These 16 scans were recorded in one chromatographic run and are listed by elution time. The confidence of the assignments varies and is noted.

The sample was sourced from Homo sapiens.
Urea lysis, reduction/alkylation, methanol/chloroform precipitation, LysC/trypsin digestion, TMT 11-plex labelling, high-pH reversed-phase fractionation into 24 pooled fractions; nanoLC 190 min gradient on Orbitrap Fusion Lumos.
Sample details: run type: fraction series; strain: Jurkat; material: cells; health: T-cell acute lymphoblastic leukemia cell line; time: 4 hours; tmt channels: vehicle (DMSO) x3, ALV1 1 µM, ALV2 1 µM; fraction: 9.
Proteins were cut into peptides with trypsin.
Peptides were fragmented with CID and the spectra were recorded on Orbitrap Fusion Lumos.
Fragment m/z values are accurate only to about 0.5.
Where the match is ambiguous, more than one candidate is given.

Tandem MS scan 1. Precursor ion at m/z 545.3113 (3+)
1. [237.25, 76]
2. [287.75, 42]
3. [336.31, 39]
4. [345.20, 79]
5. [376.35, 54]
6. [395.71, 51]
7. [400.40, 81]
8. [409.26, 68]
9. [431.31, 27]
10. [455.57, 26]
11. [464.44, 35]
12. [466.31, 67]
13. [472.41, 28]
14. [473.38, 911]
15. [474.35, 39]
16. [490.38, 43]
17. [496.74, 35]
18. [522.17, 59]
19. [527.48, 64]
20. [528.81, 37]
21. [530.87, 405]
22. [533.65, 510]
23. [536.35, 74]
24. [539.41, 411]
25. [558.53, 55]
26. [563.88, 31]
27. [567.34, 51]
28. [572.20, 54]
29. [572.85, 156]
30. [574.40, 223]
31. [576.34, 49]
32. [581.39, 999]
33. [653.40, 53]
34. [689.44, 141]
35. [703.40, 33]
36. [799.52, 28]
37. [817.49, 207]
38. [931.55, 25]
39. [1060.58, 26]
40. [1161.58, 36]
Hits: {"(tmt)-SSATIQNETPK(tmt)": "high, 99%"}
PTMs: a TMT 6/10/11-plex tag on the N-terminus and a TMT 6/10/11-plex tag on K11
Residues the ladder does not order: S1-T4, Q6-N7, P10-K11
Fragment ions: [(237.25, "y2++"), (287.75, "y3++"), (336.31, "b5-H2O++"), (345.20, "b5++"), (400.40, "b6-H2O++ or y5-H2O++"), (466.31, "b7++"), (473.38, "y2"), (474.35, "y2 iso1"), (530.87, "b8++"), (539.41, "precursor-H2O+++"), (574.40, "y3"), (576.34, "b4"), (581.39, "b9++"), (689.44, "b5"), (703.40, "y4"), (817.49, "y5 or b6"), (931.55, "b7"), (1060.58, "b8"), (1161.58, "b9")]

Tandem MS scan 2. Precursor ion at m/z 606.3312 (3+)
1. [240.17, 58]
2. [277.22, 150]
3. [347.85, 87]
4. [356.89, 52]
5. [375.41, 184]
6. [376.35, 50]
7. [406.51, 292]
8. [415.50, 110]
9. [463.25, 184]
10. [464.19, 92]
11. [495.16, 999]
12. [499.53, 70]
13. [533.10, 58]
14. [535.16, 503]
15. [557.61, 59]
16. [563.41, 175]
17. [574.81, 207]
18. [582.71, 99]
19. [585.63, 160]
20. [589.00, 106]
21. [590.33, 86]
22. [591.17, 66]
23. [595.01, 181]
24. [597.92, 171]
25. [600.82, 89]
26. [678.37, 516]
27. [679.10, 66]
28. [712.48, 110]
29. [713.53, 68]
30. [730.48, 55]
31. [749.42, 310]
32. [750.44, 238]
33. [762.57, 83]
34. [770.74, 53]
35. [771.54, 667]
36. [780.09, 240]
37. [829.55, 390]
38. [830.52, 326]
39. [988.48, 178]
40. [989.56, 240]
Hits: {"(tmt)-SAAPSSVPAAPPGPEPR": "fairly high, 90%"}
PTMs: a TMT 6/10/11-plex tag on the N-terminus
Residues the ladder does not order: S1-S6, P8-A9, P11-R17
Fragment ions: [(375.41, "y7++"), (415.50, "b7++"), (495.16, "y10++"), (499.53, "b9++"), (535.16, "b10++"), (712.48, "b6-H2O"), (730.48, "b6"), (749.42, "y7"), (829.55, "b7"), (988.48, "y10")]

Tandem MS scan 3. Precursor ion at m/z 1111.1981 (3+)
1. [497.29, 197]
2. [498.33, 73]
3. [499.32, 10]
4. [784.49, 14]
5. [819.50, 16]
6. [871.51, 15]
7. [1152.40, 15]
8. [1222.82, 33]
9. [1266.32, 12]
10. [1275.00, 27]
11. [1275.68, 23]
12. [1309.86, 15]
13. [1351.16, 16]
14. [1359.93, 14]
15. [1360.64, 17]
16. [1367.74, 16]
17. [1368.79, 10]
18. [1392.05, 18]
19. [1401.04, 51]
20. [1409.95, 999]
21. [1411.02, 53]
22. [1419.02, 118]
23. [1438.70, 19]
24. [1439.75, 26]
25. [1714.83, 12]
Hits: {"(tmt)-AGC(cam)STITDSSSAASTSSSSSAVASASSTVPPGAR": "low, 60%"}
Fragment ions: [(497.29, "y5"), (498.33, "y5 iso1"), (784.49, "y8"), (819.50, "b6"), (871.51, "y9"), (1275.00, "b26++"), (1438.70, "b13")]

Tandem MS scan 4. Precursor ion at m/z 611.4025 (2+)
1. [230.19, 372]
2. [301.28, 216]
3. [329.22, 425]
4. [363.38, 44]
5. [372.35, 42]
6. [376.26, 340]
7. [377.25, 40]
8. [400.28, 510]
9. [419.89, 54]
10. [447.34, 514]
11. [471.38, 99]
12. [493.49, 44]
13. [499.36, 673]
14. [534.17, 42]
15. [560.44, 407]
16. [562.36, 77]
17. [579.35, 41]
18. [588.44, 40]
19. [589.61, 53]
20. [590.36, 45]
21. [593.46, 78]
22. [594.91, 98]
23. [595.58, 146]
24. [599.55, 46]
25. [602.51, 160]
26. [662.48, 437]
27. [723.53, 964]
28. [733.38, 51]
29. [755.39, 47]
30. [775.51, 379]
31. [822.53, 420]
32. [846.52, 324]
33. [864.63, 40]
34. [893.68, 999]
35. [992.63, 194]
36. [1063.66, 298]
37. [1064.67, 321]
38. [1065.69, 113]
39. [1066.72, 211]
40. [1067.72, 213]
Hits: {"(tmt)-VAVYIAK(tmt)": "high, 99%"}
PTMs: a TMT 6/10/11-plex tag on the N-terminus and a TMT 6/10/11-plex tag on K7
Residues the ladder does not order: none
Fragment ions: [(301.28, "a1"), (329.22, "b1"), (372.35, "a2"), (376.26, "y1"), (377.25, "y1 iso1"), (400.28, "b2"), (447.34, "y2"), (471.38, "a3"), (499.36, "b3"), (560.44, "y3"), (602.51, "precursor-H2O++"), (662.48, "b4"), (723.53, "y4"), (775.51, "b5"), (822.53, "y5"), (846.52, "b6"), (893.68, "y6")]

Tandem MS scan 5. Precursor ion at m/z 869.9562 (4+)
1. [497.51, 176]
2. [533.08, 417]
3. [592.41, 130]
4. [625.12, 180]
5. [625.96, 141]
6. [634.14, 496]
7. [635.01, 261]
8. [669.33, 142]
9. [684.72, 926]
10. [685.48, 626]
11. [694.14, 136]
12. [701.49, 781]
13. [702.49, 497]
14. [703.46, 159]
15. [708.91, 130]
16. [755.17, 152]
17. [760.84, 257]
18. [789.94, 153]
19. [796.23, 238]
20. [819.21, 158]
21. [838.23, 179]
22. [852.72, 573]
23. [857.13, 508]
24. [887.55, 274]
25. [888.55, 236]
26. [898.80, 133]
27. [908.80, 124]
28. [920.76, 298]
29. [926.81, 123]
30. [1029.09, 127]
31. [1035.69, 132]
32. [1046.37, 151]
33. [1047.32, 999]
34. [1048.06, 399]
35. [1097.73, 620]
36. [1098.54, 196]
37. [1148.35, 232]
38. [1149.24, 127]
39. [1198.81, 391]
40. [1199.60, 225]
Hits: {"(tmt)-EPAAAVAATATTTPATATTASASASSTGEPEVK(tmt)": "low, 60%"}
Fragment ions: [(669.33, "b5"), (701.49, "y4"), (819.21, "b16-H2O++"), (887.55, "y6"), (1046.37, "y20++")]

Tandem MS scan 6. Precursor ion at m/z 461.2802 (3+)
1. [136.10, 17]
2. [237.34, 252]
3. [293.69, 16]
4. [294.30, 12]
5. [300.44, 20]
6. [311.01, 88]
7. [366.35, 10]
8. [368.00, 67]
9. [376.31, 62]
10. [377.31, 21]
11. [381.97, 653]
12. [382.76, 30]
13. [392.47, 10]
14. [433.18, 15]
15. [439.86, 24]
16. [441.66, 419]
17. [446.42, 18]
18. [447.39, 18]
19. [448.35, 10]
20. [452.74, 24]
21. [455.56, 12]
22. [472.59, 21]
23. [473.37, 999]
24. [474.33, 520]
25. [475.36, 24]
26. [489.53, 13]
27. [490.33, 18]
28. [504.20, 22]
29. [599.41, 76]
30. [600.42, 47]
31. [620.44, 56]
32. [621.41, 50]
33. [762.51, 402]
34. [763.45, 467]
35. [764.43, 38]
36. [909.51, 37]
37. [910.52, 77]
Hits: {"(tmt)-LQQYFPK(tmt)": "high, 98%"}
PTMs: a TMT 6/10/11-plex tag on the N-terminus and a TMT 6/10/11-plex tag on K7
Residues the ladder does not order: L1-Q3
Fragment ions: [(136.10, "imm(Y)"), (237.34, "y2++"), (311.01, "y3++"), (376.31, "y1"), (377.31, "y1 iso1"), (381.97, "b4++"), (473.37, "y2"), (599.41, "b3"), (620.44, "y3"), (762.51, "b4"), (909.51, "b5")]

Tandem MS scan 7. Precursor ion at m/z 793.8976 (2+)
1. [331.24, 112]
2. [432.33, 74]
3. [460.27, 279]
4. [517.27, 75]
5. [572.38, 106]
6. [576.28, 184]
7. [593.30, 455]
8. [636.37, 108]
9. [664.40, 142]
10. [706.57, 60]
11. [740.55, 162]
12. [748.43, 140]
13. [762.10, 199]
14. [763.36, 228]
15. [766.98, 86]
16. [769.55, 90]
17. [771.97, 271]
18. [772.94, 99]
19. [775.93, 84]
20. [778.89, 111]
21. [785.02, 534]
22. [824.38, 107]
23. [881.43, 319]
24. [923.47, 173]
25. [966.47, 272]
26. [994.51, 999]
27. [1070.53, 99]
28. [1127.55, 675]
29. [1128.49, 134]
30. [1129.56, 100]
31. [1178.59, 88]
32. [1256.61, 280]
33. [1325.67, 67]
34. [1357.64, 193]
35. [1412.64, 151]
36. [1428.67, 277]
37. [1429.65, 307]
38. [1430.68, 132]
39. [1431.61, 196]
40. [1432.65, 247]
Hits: {"(tmt)-TEGFC(cam)GLPSFSR": "high, 99%"}
PTMs: a TMT 6/10/11-plex tag on the N-terminus and carbamidomethylation on C5
Residues the ladder does not order: P8-S9
Fragment ions: [(331.24, "b1"), (432.33, "a2"), (460.27, "b2"), (517.27, "b3"), (576.28, "y5-NH3"), (593.30, "y5"), (636.37, "a4"), (664.40, "b4"), (706.57, "y6"), (763.36, "y7"), (785.02, "precursor-H2O++"), (824.38, "b5"), (881.43, "b6"), (923.47, "y8"), (966.47, "a7"), (994.51, "b7"), (1070.53, "y9"), (1127.55, "y10"), (1128.49, "y10 iso1"), (1178.59, "b9"), (1256.61, "y11"), (1325.67, "b10"), (1412.64, "b11")]

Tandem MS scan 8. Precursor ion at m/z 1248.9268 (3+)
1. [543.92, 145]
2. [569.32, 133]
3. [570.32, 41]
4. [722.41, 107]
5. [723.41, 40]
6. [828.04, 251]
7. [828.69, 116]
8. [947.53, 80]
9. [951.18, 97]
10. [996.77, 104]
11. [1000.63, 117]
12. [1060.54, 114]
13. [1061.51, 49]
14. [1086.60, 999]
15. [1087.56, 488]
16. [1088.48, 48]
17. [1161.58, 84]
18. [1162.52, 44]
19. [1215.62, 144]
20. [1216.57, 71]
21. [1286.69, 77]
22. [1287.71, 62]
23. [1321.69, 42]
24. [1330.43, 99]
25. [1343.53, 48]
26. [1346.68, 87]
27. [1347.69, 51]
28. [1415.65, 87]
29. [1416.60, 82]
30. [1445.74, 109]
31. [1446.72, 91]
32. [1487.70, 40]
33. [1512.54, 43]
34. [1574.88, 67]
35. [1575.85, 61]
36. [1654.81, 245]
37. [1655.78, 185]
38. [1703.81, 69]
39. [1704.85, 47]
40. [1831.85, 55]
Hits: {"(tmt)-GTTEDDVLTGQVEEQC(cam)VPAAEAEPPAVSETTER": "fairly high, 90%"}
PTMs: a TMT 6/10/11-plex tag on the N-terminus and carbamidomethylation on C16
Residues the ladder does not order: G1-V7, G10-Q11, P18-A20, P24-V27, S28-R33
Fragment ions: [(543.92, "y10++"), (722.41, "y6"), (723.41, "y6 iso1"), (828.04, "y16++"), (947.53, "b7"), (996.77, "b16++"), (1060.54, "b8"), (1061.51, "b8 iso1"), (1086.60, "y10"), (1087.56, "y10 iso1"), (1161.58, "b9"), (1162.52, "b9 iso1"), (1215.62, "y11"), (1216.57, "y11 iso1"), (1286.69, "y12"), (1287.71, "y12 iso1"), (1330.43, "b23++"), (1346.68, "b11"), (1347.69, "b11 iso1"), (1415.65, "y13"), (1416.60, "y13 iso1"), (1445.74, "b12"), (1446.72, "b12 iso1"), (1512.54, "b27++"), (1574.88, "b13"), (1575.85, "b13 iso1"), (1654.81, "y16"), (1655.78, "y16 iso1"), (1703.81, "b14"), (1704.85, "b14 iso1"), (1831.85, "b15")]

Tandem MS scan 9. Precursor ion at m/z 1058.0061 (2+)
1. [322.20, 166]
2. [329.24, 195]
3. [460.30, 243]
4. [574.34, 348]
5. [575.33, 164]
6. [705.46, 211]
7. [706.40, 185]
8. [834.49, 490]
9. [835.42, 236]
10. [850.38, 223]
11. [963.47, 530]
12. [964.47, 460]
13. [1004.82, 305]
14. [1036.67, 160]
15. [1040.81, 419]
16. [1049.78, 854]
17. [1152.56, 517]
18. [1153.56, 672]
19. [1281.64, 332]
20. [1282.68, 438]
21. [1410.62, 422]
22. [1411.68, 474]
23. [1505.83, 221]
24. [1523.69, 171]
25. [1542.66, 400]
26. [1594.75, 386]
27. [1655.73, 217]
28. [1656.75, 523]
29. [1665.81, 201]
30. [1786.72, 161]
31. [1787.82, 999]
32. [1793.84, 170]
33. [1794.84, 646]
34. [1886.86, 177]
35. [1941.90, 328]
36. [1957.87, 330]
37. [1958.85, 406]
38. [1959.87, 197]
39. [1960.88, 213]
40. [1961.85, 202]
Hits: {"(tmt)-VMNMEESTNGSLAAEFR": "high, 99%"}
PTMs: a TMT 6/10/11-plex tag on the N-terminus
Residues the ladder does not order: S7-T8, G10-S11, L12-E15, F16-R17
Fragment ions: [(322.20, "y2"), (329.24, "b1"), (460.30, "b2"), (574.34, "b3"), (705.46, "b4"), (706.40, "y6"), (834.49, "b5"), (835.42, "b5 iso1"), (850.38, "y8"), (963.47, "b6"), (964.47, "y9"), (1152.56, "y11"), (1281.64, "y12"), (1410.62, "y13"), (1505.83, "b12-NH3"), (1523.69, "y14-H2O"), (1655.73, "y15"), (1786.72, "y16"), (1793.84, "b15")]

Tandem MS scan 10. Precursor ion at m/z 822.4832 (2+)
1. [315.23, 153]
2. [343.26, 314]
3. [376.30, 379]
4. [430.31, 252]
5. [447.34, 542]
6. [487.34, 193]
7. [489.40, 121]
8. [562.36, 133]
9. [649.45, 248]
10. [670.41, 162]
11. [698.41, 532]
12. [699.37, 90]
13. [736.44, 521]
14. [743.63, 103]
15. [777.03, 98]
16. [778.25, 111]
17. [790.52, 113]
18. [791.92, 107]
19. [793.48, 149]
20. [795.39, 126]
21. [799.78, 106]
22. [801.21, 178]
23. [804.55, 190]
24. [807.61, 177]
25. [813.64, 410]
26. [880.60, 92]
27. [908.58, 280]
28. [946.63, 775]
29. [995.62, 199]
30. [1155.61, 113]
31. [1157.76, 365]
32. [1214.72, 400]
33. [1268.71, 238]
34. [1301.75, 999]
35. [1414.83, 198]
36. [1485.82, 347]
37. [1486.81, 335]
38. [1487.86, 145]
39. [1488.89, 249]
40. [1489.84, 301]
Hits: {"(tmt)-ISGPNPLSC(cam)LK(tmt)": "high, 99%"}
PTMs: a TMT 6/10/11-plex tag on the N-terminus, carbamidomethylation on C9 and a TMT 6/10/11-plex tag on K11
Residues the ladder does not order: P4-N5
Fragment ions: [(315.23, "a1"), (343.26, "b1"), (376.30, "y1"), (430.31, "b2"), (487.34, "b3"), (489.40, "y2"), (649.45, "y3"), (670.41, "a5"), (698.41, "b5"), (699.37, "b5 iso1"), (736.44, "y4"), (795.39, "b6"), (813.64, "precursor-H2O++"), (880.60, "a7"), (908.58, "b7"), (946.63, "y6"), (995.62, "b8"), (1155.61, "b9"), (1157.76, "y8"), (1214.72, "y9"), (1268.71, "b10"), (1301.75, "y10")]

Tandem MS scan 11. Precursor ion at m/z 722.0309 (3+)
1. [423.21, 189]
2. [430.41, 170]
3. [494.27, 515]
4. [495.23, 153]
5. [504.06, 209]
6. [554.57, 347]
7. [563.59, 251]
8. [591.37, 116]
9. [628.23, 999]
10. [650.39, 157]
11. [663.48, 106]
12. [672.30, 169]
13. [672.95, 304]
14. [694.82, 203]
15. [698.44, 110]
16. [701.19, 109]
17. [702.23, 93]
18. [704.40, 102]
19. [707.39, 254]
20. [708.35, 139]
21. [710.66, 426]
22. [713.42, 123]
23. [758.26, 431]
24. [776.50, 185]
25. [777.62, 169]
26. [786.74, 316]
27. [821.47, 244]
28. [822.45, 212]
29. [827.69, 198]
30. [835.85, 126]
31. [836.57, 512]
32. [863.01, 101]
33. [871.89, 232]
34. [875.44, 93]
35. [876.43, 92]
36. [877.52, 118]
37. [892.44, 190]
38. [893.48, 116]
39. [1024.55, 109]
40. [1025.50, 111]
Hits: {"(tmt)-SSQMITFTFANGGVATM(ox)R": "high, 99%"}
PTMs: a TMT 6/10/11-plex tag on the N-terminus and oxidation on M17
Residues the ladder does not order: S1-I5, T8-F9, T16-R18
Fragment ions: [(423.21, "y3"), (494.27, "y4"), (495.23, "y4 iso1"), (650.39, "y6"), (663.48, "b4 or b10-H2O++"), (672.30, "b10++"), (694.82, "y13++"), (707.39, "y7"), (708.35, "y7 iso1"), (758.26, "b12++"), (776.50, "b5"), (786.74, "b13++"), (821.47, "y8"), (875.44, "y9-NH3"), (877.52, "b6"), (892.44, "y9"), (893.48, "y9 iso1"), (1024.55, "b7")]

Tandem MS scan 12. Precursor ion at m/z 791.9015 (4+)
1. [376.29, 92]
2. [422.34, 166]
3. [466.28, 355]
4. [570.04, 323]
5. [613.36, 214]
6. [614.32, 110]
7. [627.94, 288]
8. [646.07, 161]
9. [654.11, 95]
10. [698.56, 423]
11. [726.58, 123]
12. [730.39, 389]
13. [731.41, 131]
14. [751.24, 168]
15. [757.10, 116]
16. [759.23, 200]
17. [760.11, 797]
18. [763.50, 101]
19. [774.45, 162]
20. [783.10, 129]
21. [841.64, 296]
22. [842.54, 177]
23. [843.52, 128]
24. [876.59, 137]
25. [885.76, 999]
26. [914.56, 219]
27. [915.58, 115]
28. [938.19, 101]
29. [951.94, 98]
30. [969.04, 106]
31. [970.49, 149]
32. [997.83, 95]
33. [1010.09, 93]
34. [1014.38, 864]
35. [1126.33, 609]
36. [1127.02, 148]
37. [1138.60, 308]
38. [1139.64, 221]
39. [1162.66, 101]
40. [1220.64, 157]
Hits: {"(tmt)-GSALGDLAPSRPPSFSPC(cam)PAEDLFPGHR": "fairly high, 90%"}
PTMs: a TMT 6/10/11-plex tag on the N-terminus and carbamidomethylation on C18
Residues the ladder does not order: G1-D6, L7-A8, P9-R11, P12-S16, P17-C18, P19-A20, P25-H27
Fragment ions: [(466.28, "y4"), (570.04, "y10++"), (613.36, "y5"), (614.32, "y5 iso1"), (627.94, "b11++"), (698.56, "y12++"), (726.58, "y6"), (730.39, "b6"), (731.41, "b6 iso1"), (751.24, "y20+++"), (876.59, "b16-H2O++"), (885.76, "b16++"), (914.56, "b8"), (915.58, "b8 iso1"), (970.49, "y8"), (997.83, "b27+++"), (1014.38, "b18++"), (1126.33, "y20++"), (1138.60, "y10"), (1139.64, "y10 iso1"), (1162.66, "b21++")]

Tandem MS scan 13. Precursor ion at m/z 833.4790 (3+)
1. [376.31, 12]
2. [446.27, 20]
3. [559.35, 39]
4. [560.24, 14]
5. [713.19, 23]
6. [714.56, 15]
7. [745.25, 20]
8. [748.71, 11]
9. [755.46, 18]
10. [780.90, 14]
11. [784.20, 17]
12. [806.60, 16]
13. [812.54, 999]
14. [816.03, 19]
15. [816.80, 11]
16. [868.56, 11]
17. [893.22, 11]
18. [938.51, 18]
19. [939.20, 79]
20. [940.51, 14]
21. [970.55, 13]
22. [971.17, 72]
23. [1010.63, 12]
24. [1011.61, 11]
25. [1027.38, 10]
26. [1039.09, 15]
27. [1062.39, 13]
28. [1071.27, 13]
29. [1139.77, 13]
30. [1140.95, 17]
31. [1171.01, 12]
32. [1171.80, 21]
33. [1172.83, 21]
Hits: {"(tmt)-ESLPVIAAPSM(ox)WTRPQIK(tmt)": "high, 99%"}
PTMs: a TMT 6/10/11-plex tag on the N-terminus, oxidation on M11 and a TMT 6/10/11-plex tag on K18
Residues the ladder does not order: E1-S2, P4-A8, P9-K18
Fragment ions: [(446.27, "b2"), (559.35, "b3"), (560.24, "b3 iso1"), (745.25, "y10++")]

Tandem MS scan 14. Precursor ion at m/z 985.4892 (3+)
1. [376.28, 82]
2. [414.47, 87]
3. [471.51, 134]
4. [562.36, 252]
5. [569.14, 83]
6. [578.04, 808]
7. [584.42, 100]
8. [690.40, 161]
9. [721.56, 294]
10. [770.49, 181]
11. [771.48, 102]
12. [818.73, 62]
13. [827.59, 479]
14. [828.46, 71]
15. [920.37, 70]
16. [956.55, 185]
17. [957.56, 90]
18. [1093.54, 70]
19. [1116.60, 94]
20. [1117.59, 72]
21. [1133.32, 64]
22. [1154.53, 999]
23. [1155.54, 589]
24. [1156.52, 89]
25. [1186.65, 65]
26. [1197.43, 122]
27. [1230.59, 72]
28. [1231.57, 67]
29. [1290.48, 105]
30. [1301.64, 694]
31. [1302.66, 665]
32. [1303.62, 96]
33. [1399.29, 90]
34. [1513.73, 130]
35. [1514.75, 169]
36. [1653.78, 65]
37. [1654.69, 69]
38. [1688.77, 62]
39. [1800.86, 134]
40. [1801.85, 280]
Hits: {"(tmt)-LQLWWC(cam)GGAPDSSIPDDHQGEK(tmt)": "high, 99%"}
PTMs: a TMT 6/10/11-plex tag on the N-terminus, carbamidomethylation on C6 and a TMT 6/10/11-plex tag on K22
Residues the ladder does not order: L1-L3, P10-D11, S12-I14, P15-D17, G20-E21
Fragment ions: [(376.28, "y1"), (414.47, "y5++"), (471.51, "b2 or y6++"), (562.36, "y3"), (578.04, "y8++"), (584.42, "b3"), (690.40, "y4"), (721.56, "y11++"), (770.49, "b4"), (771.48, "b4 iso1"), (827.59, "y13++ or y5"), (920.37, "y16++"), (956.55, "b5"), (957.56, "b5 iso1"), (1116.60, "b6"), (1117.59, "b6 iso1"), (1133.32, "b18++"), (1154.53, "y8"), (1155.54, "y8 iso1"), (1197.43, "b19++"), (1230.59, "b8"), (1231.57, "b8 iso1"), (1290.48, "b21++"), (1301.64, "b9"), (1302.66, "b9 iso1"), (1513.73, "b11"), (1653.78, "y13"), (1654.69, "y13 iso1"), (1800.86, "b14")]

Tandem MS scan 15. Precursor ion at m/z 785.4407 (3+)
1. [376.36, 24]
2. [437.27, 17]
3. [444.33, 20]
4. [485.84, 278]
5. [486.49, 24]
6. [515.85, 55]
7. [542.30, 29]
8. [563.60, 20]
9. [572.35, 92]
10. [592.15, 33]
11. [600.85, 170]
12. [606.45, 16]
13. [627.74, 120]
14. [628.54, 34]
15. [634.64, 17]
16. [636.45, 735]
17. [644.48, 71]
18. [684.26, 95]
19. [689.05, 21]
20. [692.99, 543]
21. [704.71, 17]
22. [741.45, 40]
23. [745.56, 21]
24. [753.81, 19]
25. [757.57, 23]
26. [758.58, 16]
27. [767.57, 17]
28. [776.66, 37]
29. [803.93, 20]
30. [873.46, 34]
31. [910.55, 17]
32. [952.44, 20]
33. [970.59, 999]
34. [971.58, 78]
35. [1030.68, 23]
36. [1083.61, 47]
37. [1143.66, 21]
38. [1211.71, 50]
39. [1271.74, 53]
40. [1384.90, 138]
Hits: {"(tmt)-TLSLSGNQLGALPPQLC(cam)SLR": "fairly high, 90%"}
PTMs: a TMT 6/10/11-plex tag on the N-terminus and carbamidomethylation on C17
Residues the ladder does not order: T1-L2, S3-L4, S5-Q8, Q15-R20
Fragment ions: [(444.33, "b2"), (485.84, "y8++"), (515.85, "b8++"), (542.30, "y9++"), (572.35, "b9++"), (600.85, "b10++"), (627.74, "b11-H2O++"), (636.45, "b11++"), (644.48, "b4"), (684.26, "b12-H2O++"), (692.99, "b12++"), (741.45, "b13++"), (776.66, "y6"), (873.46, "y7"), (970.59, "y8"), (971.58, "y8 iso1"), (1030.68, "b8"), (1083.61, "y9"), (1143.66, "b9"), (1211.71, "y11"), (1271.74, "b11"), (1384.90, "b12")]

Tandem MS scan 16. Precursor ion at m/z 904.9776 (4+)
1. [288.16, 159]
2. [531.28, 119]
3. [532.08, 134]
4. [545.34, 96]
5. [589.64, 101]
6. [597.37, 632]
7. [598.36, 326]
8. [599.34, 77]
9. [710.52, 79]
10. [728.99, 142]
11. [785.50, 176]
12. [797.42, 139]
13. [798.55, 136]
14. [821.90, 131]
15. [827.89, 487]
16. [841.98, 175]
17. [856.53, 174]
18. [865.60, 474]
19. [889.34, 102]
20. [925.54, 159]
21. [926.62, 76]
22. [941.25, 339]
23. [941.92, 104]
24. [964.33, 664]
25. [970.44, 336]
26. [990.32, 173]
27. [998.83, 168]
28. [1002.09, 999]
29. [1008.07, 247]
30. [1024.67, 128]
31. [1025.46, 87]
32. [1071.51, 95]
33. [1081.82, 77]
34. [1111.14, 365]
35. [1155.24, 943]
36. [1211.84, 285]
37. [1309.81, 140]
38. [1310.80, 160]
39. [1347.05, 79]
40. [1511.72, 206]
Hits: {"(tmt)-TLSGFSSTSVLPHTGYIYHSDIVQSLPPDLR": "fairly high, 90%"}
PTMs: a TMT 6/10/11-plex tag on the N-terminus
Residues the ladder does not order: T1-S3, G4-L11, P12-Y18, H19-D21, P27-D29, L30-R31
Fragment ions: [(288.16, "y2"), (531.28, "b3"), (597.37, "y5"), (598.36, "y5 iso1"), (710.52, "y6"), (797.42, "y7"), (827.89, "b21+++"), (865.60, "b22+++"), (925.54, "y8"), (926.62, "y8 iso1"), (941.25, "b24+++"), (1024.67, "y9"), (1071.51, "b18++"), (1309.81, "b11"), (1347.05, "b23++")]